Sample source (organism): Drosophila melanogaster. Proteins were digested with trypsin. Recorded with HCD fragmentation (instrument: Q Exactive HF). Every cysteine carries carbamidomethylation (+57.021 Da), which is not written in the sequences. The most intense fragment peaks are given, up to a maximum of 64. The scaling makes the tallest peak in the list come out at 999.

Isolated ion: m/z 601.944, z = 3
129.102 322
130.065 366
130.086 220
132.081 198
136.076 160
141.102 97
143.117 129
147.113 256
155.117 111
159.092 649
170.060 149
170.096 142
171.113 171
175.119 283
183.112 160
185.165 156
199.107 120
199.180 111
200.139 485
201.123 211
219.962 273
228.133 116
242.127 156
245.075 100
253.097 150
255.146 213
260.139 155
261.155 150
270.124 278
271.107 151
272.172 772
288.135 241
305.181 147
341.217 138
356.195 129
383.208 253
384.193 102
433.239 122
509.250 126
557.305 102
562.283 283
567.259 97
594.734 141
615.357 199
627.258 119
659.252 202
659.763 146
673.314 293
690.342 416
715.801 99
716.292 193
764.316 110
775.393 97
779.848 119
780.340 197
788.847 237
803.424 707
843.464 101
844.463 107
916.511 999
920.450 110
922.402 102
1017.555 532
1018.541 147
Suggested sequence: GPSNLVEGQSAHYECR (confidence 0.50) or other (confidence 0.50)
What each peak is: 136.076 immonium Y; 175.119 y1; 627.258 y4; 764.316 y5